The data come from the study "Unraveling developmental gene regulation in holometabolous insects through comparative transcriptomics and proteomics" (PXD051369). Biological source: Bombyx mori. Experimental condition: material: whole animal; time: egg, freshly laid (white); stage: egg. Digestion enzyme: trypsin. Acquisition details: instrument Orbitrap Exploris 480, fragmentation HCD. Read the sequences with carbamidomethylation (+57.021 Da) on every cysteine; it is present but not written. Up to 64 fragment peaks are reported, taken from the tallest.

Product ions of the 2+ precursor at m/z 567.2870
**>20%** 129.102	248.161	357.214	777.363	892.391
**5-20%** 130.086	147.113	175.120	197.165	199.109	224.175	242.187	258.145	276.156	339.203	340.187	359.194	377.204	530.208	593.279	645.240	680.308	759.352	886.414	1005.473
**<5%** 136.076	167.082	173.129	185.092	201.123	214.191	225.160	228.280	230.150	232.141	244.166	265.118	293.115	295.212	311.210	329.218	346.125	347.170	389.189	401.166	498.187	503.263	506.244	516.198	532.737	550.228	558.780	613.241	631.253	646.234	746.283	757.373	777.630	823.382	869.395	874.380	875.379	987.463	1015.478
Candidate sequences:
1. KLDPSSEETK, probability 0.99
Molecular formula: C47H80N12O20
Calculated monoisotopic mass: 1132.5612 Da
Precursor error: -1.5 ppm
Intensity explained: 80%
Bonds covered: 9 of 9
Observed mass: 1132.559 Da
What each peak is:
129.102: y1-H2O
130.086: y1-NH3
147.113: y1
167.082: int. PS-H2O
185.092: int. PS
214.191: a2
224.175: b2-H2O
225.160: b2-NH3
230.150: y2-H2O
242.187: b2
248.161: y2
329.218: a3
339.203: b3-H2O
340.187: b3-NH3
346.125: int. SEE
357.214: b3
359.194: y3-H2O
377.204: y3
389.189: y7^2
401.166: int. PSSE
506.244: y4
530.208: int. PSSEE
558.780: prec-NH3^2
593.279: y5
631.253: int. PSSEET
680.308: y6
757.373: b7
759.352: y7-H2O
777.363: y7
869.395: b8-NH3
874.380: y8-H2O
875.379: y8-H2O+i
886.414: b8
892.391: y8
987.463: b9
1005.473: y9